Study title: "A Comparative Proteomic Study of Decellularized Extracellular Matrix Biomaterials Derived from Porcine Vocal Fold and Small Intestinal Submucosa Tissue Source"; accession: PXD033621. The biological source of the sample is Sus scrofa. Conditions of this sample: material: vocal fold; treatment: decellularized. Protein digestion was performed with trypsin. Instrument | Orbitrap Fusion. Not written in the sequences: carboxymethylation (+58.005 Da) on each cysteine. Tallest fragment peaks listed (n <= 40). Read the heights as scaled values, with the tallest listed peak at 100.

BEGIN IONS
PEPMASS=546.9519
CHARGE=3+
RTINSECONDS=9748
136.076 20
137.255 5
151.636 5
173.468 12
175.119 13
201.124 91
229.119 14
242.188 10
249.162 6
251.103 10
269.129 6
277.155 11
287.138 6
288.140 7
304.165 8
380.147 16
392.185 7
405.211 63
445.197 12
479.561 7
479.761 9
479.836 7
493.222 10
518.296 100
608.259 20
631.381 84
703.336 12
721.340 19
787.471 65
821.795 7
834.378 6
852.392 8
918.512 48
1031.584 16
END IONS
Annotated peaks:
175.119	y1
304.165	y2
405.211	y3
518.296	y4
631.381	y5
787.471	y6
918.512	y7
1031.584	y8
229.119	b2
445.197	b4
608.259	b5
721.340	b6
852.392	b7
287.138	y2-17
703.336	b6-18
834.378	b7-18
201.124	a2
249.162	int YL-28
277.155	int YL
288.140	int MK(fo)
380.147	int TDY
392.185	int DYL
136.076	imm(Y)
Best hit: DLTDYLMK(fo)ILTER (prob. 0.90)
Modifications: formylation on K8 | Error: +0.3 ppm | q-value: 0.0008 | Measured neutral mass: 1637.834 Da | Residues whose order the peaks leave open: D1-L2, T3-D4